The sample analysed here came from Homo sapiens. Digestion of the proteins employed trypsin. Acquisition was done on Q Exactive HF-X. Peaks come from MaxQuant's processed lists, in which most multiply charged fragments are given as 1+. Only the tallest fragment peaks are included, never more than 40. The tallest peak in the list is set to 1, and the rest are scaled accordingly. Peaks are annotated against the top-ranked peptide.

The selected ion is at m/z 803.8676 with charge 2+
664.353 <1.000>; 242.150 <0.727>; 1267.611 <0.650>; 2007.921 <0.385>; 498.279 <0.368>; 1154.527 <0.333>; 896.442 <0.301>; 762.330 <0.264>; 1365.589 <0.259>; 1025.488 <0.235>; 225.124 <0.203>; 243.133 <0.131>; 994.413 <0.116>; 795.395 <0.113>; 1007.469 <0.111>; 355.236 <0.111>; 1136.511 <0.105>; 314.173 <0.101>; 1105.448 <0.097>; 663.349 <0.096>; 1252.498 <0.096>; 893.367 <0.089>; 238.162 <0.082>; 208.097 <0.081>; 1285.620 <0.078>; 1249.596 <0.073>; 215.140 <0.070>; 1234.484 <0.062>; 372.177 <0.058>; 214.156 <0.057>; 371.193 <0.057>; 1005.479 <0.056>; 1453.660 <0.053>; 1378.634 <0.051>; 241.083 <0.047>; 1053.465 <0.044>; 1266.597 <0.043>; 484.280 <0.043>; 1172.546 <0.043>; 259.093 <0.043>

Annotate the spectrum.
a2 = 214.156, internal-LE-CO = 215.140, b2-NH3 = 225.124, y2 = 238.162, internal-EE-H2O = 241.083, b2 = 242.150, internal-LE = 243.133, internal-EE = 259.093, b3 = 355.236, internal-QLE = 371.193, internal-LEE = 372.177, b4 = 484.280, y4 = 498.279, y6-H3PO4 = 664.353, y6 = 762.330, y7-H3PO4 = 795.395, y7 = 893.367, y8-H3PO4 = 896.442, y8 = 994.413, y9-H3PO4 = 1025.488, y9-H2O = 1105.448, y10-H3PO4 = 1154.527, y10-H2O = 1234.484, y10 = 1252.498, y11-H3PO4 = 1267.611, y11 = 1365.589

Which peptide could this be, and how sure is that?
{"LQLEETMPS(+79.97)PYGR(+6.02)": "near certain"}